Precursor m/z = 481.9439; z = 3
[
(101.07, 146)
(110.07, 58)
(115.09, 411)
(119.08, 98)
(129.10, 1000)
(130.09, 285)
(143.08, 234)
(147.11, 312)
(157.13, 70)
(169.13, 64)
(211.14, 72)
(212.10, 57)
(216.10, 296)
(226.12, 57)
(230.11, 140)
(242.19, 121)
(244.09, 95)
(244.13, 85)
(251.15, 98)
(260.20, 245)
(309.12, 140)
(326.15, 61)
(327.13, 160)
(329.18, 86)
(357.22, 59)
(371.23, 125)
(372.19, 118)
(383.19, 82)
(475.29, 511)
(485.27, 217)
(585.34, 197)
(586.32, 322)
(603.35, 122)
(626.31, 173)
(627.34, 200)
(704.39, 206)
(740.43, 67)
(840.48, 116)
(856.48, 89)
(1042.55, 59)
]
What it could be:
* AALKDAGLTQSQLK | more likely than not
* AALKDAGITQSQLK | less likely
The sequence fits with Ile and with Leu.
Measured neutral mass: 1442.810 Da
Assignments for the first candidate:
[
(101.07, 146) Q immonium
(110.07, 58) ?
(115.09, 411) a2
(119.08, 98) ?
(129.10, 1000) y1-18
(130.09, 285) y1-17
(143.08, 234) b2
(147.11, 312) y1
(157.13, 70) ?
(169.13, 64) ?
(211.14, 72) ?
(212.10, 57) internal-TQ-18
(216.10, 296) internal-QS
(226.12, 57) ?
(230.11, 140) internal-TQ
(242.19, 121) y2-18
(244.09, 95) internal-DAG
(244.13, 85) internal-KD
(251.15, 98) ?
(260.20, 245) y2
(309.12, 140) ?
(326.15, 61) ?
(327.13, 160) ?
(329.18, 86) internal-SQL
(357.22, 59) ?
(371.23, 125) y3-17
(372.19, 118) internal-KDAG
(383.19, 82) ?
(475.29, 511) y4
(485.27, 217) b10(2+)
(585.34, 197) y5-18
(586.32, 322) y5-17
(603.35, 122) y5
(626.31, 173) ?
(627.34, 200) b7
(704.39, 206) y6
(740.43, 67) b8
(840.48, 116) ?
(856.48, 89) y8-18
(1042.55, 59) y10-18
]

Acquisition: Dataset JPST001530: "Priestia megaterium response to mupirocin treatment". Sample from Priestia megaterium NBRC 15308 = ATCC 14581. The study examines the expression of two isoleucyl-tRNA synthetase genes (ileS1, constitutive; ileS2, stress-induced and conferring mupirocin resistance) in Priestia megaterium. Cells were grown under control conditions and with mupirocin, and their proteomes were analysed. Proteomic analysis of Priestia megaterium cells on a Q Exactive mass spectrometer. Sample conditions: strain: NBRC 15308 (ATCC 14581). The protease used was trypsin. Instrument: Q Exactive.